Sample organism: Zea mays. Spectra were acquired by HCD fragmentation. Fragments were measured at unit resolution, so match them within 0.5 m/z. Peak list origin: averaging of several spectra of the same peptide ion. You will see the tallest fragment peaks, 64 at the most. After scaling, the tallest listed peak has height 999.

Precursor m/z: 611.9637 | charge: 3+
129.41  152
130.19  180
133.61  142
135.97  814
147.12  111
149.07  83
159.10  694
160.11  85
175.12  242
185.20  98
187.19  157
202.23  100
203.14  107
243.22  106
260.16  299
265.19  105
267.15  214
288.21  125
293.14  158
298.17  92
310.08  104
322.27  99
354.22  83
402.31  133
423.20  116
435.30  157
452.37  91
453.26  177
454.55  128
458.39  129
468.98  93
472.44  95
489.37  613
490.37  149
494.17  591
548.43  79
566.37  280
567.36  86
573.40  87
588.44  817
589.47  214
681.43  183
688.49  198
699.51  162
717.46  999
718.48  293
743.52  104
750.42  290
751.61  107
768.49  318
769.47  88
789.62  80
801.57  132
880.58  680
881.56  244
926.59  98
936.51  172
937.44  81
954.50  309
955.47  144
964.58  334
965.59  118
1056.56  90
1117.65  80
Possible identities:
#1 HESVLN[Deamidated]SWYEVSNLR: confident, 99%
Theoretical neutral mass: 1832.8693 Da
Intensity explained: 65%
Cleavages seen: 13 of 14
Order taken from the database: H1-E2
Marked peaks: 717.46 = y6, 588.44 = y5, 135.97 = Y immonium, 159.10 = W immonium, 880.58 = y7, 489.37 = y4, 768.49 = b7, 954.50 = b8, 718.48 = y6+i, 750.42 = b7-H2O, 566.37 = b5, 881.56 = y7+i, 175.12 = y1, 589.47 = y5+i, 267.15 = b2, 681.43 = b6, 453.26 = b4, 936.51 = b8-H2O, 435.30 = b4-H2O, 490.37 = y4+i, 955.47 = b8+i, 402.31 = y3, 288.21 = y2, 751.61 = b7-H2O+i, 468.98 = b8-H2O^2, 769.47 = b7+i, 567.36 = b5+i, 354.22 = b3, 937.44 = b8-H2O+i, 1117.65 = b9, 548.43 = b5-H2O